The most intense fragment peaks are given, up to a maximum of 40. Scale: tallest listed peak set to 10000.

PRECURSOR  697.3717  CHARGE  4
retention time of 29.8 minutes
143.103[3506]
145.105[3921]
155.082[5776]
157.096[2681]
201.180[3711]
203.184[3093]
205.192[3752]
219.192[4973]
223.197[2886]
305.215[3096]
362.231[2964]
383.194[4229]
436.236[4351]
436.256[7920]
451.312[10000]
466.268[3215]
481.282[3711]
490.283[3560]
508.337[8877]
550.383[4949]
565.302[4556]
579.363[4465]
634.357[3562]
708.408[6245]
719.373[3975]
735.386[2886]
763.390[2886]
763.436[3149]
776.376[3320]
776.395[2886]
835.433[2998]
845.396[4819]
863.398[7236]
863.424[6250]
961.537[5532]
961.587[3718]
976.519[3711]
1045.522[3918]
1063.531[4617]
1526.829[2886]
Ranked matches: {"[iTRAQ8plex]-GQGGGDSISPTPPEGLAPGVEAGK[iTRAQ8plex]": 0.90}
Modifications: an iTRAQ 8-plex tag on the N-terminus and an iTRAQ 8-plex tag on K24
Formula: C106[13C]14H196N32[15N]2O41
Calculated monoisotopic mass: 2785.4708 Da
Mass error: -4.7 ppm
Explained intensity: 43%
Bond coverage: 12 of 23
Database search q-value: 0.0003
Measured neutral mass: 2785.458 Da
Residues the ladder does not order: G3-D6, P10-T11, P12-A17, P18-V20
Marked peaks:
  451.31 y1
  508.34 y2
  863.42 b7
  708.41 y4
  961.54 y7
  845.40 b7-H2O
  1063.53 b9
  579.36 y3
  1045.52 b9-H2O
  481.28 y7++
  976.52 b8
  490.28 b2
  776.38 b6
  763.44 y13++
  362.23 b1

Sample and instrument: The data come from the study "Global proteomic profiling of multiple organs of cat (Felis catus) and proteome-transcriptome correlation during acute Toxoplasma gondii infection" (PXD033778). Sample from Felis catus. The digest was prepared with trypsin. Analysis was carried out on TripleTOF 5600.